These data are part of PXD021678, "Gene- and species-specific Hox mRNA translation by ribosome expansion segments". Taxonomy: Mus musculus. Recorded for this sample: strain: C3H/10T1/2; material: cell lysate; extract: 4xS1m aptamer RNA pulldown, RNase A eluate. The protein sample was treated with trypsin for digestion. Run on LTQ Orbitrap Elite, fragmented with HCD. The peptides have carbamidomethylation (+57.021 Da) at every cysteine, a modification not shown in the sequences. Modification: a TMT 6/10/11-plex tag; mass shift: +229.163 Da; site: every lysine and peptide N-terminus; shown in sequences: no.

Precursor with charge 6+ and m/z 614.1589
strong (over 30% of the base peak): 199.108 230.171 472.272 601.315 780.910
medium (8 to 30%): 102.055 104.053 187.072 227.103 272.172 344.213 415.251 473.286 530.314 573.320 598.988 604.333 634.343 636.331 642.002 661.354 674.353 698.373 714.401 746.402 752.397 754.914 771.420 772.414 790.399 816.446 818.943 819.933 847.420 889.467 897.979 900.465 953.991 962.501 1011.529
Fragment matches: 272.172: y2, 634.343: y10²⁺, 698.373: y11²⁺, 754.914: y12²⁺, 818.943: y13²⁺, 897.979: y15²⁺, 598.988: y15³⁺, 962.501: y16²⁺, 642.002: y16³⁺, 674.353: y17³⁺, 344.213: b1, 415.251: b2, 472.272: b3, 601.315: b4, 714.401: b5, 771.420: b6, 900.465: b7, 752.397: b10²⁺, 780.910: b11²⁺, 772.414: y6-NH3, 746.402: y12-NH3²⁺, 889.467: y15-NH3²⁺, 953.991: y16-NH3²⁺, 573.320: a4, 187.072: int GE, 199.108: int PT, 227.103: int PE, 530.314: int KDG, 604.333: int MKD, 661.354: int MKDG, 102.055: E immonium, 104.053: M immonium, 230.171: whole tag
Sequence: NAGEIGEMKDGVPEGTQLQAHRNPTYRPR, very strong, 99%
PTMs: only the fixed ones
Elemental formula: C151[13C]8H257N47[15N]2O49S
Calculated monoisotopic mass: 3678.9055 Da
Precursor error: +1.2 ppm
Explained intensity: 89%
Bonds covered: 17 of 28
Observed mass: 3678.910 Da
Stretches of unproven order: M8-D10, G15-T16, A20-R27, P28-R29